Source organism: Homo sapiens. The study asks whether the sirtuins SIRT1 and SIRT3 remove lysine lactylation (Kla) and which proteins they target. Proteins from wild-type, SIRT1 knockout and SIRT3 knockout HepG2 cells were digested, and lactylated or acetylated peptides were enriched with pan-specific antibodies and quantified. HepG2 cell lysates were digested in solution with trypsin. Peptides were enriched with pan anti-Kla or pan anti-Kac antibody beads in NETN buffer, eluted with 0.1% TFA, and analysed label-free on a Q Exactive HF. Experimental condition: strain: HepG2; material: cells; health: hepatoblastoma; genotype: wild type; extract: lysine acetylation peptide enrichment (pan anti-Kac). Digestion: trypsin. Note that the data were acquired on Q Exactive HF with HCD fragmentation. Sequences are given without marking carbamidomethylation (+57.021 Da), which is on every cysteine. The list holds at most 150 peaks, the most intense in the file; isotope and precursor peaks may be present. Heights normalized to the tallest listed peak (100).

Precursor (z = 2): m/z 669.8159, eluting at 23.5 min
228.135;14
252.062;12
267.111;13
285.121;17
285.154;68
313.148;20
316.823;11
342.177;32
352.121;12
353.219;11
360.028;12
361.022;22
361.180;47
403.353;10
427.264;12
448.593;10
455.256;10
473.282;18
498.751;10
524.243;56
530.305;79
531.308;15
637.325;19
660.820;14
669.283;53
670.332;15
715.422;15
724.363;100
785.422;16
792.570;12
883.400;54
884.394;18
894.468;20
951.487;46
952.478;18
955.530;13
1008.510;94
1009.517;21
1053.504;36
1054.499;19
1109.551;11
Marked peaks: [(228.135, "internal GK(+42.01)"), (285.154, "internal GGK(+42.01)"), (361.180, "y3"), (524.243, "y4"), (637.325, "y5"), (660.820, "parent-H2O++"), (724.363, "y6"), (894.468, "y7"), (951.487, "y8"), (1008.510, "y9"), (1009.517, "y9 M+1"), (1109.551, "y10")]
Assignment: GDGTGGK(+42.01)SIYGER (0.99)
Formula: C55H87N17O22
Monoisotopic mass: 1337.6212 Da
Error: -2.9 ppm
Bond coverage: 8 of 12
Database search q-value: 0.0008
Precursor neutral mass: 1337.617 Da
Order not shown by the fragments: G1-G3, G11-R13